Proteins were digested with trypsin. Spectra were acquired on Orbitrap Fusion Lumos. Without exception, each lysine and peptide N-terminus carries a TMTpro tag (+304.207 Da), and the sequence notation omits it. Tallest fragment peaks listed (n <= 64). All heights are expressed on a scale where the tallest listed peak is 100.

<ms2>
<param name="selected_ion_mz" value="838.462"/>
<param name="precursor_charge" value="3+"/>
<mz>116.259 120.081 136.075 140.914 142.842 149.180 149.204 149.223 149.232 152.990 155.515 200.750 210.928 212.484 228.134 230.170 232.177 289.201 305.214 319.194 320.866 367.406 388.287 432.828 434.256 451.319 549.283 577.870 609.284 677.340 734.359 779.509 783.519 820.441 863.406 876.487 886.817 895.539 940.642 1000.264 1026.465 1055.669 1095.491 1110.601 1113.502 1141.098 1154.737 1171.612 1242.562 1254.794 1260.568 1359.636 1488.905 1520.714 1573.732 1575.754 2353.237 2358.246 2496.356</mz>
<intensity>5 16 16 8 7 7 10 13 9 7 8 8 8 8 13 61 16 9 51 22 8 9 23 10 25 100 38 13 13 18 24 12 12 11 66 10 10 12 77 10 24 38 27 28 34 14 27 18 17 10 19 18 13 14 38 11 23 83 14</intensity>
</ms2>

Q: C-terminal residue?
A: Residue: lysine (K).

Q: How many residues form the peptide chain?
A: It contains 14 residues.

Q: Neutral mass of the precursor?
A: Take the m/z, subtract 1.00728, multiply what remains by 3, and you get 2512.364 Da.

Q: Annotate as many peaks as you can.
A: {"120.081": "imm F", "136.075": "imm Y", "305.214": "cleaved tag", "434.256": "b1", "451.319": "y1", "549.283": "b2", "577.870": "y5 2+", "677.340": "b3", "734.359": "b4", "863.406": "b5", "940.642": "y3", "1026.465": "b6", "1055.669": "y4", "1095.491": "b7-H2O", "1113.502": "b7", "1154.737": "y5", "1242.562": "b8-H2O", "1260.568": "b8", "1359.636": "b9", "1573.732": "b11"}

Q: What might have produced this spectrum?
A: EDQGEYSFVVDGKK
Estimated confidence: high
Alternative assignments: none

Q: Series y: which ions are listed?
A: y1, y3, y4 and y5.